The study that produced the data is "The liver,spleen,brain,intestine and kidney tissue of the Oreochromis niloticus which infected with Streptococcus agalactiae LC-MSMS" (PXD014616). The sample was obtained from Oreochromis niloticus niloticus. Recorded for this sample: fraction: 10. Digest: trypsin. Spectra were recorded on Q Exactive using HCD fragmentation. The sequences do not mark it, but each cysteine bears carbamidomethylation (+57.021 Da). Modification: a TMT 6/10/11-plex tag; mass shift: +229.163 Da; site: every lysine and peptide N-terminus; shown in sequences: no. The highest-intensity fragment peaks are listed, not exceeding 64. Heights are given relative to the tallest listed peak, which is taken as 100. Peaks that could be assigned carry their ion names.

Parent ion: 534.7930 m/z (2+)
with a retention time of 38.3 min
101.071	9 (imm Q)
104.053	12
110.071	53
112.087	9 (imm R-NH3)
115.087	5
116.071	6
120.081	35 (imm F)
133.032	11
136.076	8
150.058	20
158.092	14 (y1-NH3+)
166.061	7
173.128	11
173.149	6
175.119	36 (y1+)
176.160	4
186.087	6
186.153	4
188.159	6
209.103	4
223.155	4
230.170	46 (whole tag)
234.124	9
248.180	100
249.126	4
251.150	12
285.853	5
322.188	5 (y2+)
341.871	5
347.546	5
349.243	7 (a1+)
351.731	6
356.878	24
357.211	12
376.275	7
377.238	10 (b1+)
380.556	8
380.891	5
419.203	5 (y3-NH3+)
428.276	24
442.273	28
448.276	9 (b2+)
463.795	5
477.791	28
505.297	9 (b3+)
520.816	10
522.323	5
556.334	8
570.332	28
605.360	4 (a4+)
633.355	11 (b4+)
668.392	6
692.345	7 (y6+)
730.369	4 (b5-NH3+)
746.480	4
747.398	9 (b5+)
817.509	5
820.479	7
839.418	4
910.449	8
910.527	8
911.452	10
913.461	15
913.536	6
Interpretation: FAGQNFR
Confidence: 99%
Modified residues: only the fixed ones
Chemical formula: C46[13C]4H74N13[15N]O12
Theoretical neutral mass: 1067.5715 Da
Intensity explained: 29%
Cleavages seen: 6 of 6
Taxon: Oreochromis niloticus